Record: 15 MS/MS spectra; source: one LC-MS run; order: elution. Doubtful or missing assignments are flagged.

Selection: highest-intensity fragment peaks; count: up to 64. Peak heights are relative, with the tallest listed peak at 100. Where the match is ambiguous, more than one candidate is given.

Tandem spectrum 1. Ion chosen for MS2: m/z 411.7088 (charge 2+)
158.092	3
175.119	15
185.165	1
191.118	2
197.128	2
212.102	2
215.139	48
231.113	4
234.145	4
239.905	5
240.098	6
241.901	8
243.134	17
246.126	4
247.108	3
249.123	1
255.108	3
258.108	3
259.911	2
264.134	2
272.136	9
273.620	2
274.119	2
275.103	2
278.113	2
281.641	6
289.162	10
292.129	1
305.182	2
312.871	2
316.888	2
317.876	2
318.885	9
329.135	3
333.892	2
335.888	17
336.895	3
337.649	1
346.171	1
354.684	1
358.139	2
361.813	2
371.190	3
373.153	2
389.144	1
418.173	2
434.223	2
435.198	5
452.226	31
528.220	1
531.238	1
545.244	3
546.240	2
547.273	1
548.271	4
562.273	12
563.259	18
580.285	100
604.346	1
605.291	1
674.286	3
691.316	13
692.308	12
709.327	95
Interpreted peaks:
y1: 175.119
y2: 289.162
y6: 709.327
b2: 215.139
y1-NH3: 158.092
y2-NH3: 272.136
y6-H2O: 691.316
b2-H2O: 197.128
Proposed peptide: LTFGDNR
Estimated probability: 75%

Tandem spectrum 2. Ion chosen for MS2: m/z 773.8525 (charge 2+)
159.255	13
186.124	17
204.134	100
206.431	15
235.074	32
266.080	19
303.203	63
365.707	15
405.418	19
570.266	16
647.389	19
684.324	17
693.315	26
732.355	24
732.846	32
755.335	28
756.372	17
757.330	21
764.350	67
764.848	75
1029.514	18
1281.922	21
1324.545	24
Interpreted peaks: no ion series assigned
Proposed peptide: unassigned

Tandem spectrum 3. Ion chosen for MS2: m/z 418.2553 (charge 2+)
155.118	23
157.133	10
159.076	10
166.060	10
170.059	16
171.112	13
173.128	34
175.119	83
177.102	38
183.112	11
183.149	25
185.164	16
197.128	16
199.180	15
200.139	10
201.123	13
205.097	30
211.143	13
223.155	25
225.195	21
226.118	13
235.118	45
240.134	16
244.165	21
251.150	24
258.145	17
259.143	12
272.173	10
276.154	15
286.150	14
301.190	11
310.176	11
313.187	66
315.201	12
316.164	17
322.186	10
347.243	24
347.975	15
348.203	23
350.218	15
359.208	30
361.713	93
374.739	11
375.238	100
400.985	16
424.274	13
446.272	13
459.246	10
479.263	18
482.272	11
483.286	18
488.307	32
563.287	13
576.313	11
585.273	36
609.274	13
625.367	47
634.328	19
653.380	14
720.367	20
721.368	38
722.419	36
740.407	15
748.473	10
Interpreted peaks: no ion series assigned
Proposed peptide: none found

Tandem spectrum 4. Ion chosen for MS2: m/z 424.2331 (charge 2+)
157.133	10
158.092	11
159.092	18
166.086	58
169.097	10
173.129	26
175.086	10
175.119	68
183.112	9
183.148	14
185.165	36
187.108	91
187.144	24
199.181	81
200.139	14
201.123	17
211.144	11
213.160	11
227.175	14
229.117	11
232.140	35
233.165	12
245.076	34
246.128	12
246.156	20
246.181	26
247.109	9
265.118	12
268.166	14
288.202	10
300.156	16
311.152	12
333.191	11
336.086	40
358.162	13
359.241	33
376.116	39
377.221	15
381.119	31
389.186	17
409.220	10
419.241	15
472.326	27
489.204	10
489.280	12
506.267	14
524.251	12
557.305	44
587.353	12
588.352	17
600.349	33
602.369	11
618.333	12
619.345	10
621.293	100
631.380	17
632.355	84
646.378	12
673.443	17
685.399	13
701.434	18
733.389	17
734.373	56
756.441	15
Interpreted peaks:
y2: 246.181
y3: 377.221
y4: 506.267
y5: 621.293
y5^2+: 311.152
y6: 734.373
b2: 227.175
a2: 199.181
int(IDE): 358.162
int(DEM): 376.116
int(IDEM): 489.204
Proposed peptide: IIDEMVK
Estimated probability: 40%
Next best: LIDEMVK (40%)
Leucine and isoleucine cannot be told apart here.

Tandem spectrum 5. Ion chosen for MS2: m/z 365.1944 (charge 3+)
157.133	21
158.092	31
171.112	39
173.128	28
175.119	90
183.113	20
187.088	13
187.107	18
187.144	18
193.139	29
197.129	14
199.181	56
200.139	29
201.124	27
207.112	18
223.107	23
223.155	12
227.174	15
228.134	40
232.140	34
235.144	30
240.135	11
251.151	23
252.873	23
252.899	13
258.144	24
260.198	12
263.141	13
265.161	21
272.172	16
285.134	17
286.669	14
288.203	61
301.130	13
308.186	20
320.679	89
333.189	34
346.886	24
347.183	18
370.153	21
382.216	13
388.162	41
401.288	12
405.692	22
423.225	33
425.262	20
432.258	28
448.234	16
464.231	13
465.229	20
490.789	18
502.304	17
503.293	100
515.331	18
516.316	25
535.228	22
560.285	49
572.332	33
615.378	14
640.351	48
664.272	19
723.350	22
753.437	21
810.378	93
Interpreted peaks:
y3: 423.225
y4: 560.285
y5: 723.350
y6: 810.378
y6^2+: 405.692
b2: 171.112
y2-H2O: 258.144
b8-H2O^2+: 465.229
Proposed peptide: LGISYHFEK
Estimated probability: 85%
Probably mixed in: LLNLHAVASR, charge 3, m/z 365.22; its peaks: y1 175.119, b2 227.174, y3 333.189, y4 432.258, y5 503.293, y6 640.351, y7 753.437

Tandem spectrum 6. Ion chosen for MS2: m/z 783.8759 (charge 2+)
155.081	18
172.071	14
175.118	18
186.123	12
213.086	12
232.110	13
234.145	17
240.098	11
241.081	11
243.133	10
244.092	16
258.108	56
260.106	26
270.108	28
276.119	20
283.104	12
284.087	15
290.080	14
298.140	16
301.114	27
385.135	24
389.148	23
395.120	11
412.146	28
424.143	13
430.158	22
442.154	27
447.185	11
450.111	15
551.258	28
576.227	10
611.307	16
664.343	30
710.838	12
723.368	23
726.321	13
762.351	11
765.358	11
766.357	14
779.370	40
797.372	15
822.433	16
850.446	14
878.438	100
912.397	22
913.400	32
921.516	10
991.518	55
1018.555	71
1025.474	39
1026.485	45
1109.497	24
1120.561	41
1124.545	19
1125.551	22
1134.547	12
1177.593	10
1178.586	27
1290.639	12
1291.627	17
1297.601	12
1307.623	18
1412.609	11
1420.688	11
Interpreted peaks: no ion series assigned
Proposed peptide: unknown

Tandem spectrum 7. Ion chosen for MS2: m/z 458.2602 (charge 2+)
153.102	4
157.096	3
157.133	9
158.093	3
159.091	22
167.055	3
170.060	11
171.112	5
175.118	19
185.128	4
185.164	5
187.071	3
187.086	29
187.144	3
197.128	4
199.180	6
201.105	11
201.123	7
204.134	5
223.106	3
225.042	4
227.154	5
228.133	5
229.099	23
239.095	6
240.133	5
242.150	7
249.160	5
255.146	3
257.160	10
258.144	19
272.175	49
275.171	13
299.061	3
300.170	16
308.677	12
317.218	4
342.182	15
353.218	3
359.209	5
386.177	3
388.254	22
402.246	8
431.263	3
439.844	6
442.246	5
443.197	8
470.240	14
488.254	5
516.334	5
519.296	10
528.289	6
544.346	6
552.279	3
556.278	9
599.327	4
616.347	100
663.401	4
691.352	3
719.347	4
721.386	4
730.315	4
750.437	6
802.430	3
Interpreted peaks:
y2: 275.171
y3: 388.254
y4: 519.296
y5: 616.347
y5^2+: 308.677
y6: 802.430
b2: 300.170
y2-H2O: 257.160
y2-NH3: 258.144
y5-NH3: 599.327
a2: 272.175
int(PM-CO): 201.105
int(PM): 229.099
int(LQ): 242.150
int(PML): 342.182
int(PMLQ): 470.240
imm W: 159.091
Proposed peptide: LWPMLQK
Estimated probability: 90%

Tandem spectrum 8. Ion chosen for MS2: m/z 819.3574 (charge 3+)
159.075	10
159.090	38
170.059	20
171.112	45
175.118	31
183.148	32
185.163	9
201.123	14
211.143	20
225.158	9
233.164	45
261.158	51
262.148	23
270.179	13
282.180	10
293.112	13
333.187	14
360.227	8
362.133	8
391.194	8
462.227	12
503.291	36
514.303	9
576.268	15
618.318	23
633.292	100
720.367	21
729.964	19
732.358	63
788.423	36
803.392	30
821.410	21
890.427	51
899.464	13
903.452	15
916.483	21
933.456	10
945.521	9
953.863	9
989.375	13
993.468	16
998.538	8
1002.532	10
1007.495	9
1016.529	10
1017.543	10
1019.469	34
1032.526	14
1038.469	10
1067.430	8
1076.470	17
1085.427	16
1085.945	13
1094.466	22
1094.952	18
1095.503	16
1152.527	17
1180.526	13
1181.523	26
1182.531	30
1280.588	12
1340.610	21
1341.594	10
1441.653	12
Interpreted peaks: no ion series assigned
Proposed peptide: none found

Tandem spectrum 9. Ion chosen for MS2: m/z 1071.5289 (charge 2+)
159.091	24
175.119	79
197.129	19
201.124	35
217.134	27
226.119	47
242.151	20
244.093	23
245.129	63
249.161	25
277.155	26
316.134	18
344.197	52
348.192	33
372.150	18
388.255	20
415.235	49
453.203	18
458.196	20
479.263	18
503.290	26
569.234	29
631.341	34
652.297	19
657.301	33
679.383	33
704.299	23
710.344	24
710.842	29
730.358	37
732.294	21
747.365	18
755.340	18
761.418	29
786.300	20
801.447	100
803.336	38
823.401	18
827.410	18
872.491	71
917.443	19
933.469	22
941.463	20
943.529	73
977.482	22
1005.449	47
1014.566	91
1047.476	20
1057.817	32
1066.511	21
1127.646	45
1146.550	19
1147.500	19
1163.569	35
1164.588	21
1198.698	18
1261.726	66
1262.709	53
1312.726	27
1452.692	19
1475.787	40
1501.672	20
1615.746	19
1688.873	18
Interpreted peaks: no ion series assigned
Proposed peptide: not identified

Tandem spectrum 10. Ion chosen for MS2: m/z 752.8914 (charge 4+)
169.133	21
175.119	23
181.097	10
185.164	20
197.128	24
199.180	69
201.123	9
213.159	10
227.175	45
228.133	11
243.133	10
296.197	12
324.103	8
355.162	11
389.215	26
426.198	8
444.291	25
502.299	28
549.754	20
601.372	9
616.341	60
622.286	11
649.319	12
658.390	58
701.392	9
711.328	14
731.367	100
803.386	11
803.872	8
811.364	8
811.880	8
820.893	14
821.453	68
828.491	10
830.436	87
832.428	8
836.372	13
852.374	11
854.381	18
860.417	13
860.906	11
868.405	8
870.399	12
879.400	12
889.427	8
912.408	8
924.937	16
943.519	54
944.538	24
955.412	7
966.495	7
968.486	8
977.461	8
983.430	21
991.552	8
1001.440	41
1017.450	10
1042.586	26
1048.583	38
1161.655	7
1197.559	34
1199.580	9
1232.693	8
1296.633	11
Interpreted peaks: no ion series assigned
Proposed peptide: unidentified

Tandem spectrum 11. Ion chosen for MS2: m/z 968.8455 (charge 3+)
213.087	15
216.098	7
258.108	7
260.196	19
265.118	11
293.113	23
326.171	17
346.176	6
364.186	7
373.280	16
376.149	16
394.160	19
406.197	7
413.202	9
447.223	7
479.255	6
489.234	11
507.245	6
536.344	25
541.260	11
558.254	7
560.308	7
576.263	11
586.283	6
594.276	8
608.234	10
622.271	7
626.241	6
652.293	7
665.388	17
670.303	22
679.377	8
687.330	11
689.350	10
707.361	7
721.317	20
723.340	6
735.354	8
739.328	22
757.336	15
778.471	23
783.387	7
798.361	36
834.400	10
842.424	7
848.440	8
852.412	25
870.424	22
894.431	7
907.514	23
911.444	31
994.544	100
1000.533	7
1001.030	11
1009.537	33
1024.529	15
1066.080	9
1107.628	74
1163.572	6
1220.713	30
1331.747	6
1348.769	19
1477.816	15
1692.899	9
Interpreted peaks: no ion series assigned
Proposed peptide: not identified

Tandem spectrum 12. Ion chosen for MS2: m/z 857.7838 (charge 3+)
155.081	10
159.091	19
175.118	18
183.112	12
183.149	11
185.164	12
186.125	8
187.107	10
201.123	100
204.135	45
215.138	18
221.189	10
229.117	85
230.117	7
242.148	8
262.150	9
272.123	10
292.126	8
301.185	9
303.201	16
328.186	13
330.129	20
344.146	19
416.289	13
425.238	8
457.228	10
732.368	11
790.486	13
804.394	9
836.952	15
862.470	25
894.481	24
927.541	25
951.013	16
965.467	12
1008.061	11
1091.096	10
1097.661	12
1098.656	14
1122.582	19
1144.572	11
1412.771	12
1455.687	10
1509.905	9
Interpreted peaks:
y2: 204.135
y3: 303.201
y4: 416.289
y7: 790.486
y8: 927.541
y10: 1097.661
y13: 1412.771
y15^2+: 836.952
y16^2+: 894.481
y17^2+: 951.013
y20^2+: 1122.582
b2: 229.117
b3: 328.186
y2-H2O: 186.125
y2-NH3: 187.107
y16-CH4SO^2+: 862.470
a2: 201.123
int(VDD): 330.129
int(DDL): 344.146
int(DDLL): 457.228
y10 M+1: 1098.656
Proposed peptide: DLVDDLLDM(ox)LDSLGIHQVFLVGK
Estimated probability: 99%

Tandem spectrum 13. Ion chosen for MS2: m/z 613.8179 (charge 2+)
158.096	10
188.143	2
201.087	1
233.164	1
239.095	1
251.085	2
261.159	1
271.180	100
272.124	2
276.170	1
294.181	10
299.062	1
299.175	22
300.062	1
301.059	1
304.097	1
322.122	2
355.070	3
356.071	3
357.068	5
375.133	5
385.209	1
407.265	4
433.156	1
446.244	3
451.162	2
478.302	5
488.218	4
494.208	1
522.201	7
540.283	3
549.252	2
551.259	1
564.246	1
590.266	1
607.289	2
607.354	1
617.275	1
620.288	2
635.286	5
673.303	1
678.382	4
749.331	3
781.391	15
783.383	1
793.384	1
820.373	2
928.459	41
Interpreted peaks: no ion series assigned
Proposed peptide: no confident match

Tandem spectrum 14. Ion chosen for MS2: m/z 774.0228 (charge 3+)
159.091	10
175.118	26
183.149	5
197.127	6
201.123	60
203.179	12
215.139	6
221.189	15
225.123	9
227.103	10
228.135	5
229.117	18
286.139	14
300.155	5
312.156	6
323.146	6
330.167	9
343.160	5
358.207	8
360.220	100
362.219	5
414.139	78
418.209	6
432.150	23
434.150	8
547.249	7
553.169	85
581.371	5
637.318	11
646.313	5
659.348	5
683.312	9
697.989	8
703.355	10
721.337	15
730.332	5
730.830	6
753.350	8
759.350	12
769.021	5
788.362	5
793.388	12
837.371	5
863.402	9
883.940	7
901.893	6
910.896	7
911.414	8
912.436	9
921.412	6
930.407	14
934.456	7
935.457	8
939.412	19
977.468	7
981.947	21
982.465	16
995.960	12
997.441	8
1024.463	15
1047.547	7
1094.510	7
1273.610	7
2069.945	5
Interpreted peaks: no ion series assigned
Proposed peptide: not identified

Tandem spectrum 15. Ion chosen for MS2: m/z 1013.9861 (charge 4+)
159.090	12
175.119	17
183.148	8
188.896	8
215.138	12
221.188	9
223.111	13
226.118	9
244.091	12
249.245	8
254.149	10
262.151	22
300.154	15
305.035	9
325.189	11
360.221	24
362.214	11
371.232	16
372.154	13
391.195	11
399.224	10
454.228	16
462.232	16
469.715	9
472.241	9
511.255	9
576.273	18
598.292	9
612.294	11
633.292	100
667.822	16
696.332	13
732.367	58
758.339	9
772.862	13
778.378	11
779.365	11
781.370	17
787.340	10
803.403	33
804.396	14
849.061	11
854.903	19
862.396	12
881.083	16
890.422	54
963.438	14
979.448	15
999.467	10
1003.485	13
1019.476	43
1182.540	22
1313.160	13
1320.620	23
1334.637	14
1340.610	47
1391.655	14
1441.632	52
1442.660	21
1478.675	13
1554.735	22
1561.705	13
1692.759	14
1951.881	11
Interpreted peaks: no ion series assigned
Proposed peptide: none found

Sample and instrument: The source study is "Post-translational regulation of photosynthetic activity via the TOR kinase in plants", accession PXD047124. Origin (species): Nicotiana benthamiana. Sample conditions: material: leaf; treatment: biotin labelling; time: 30 min; extract: streptavidin enrichment of biotinylated proteins. Proteolysis was carried out with trypsin. The fragmentation method was HCD, and the measurements were made on Q Exactive.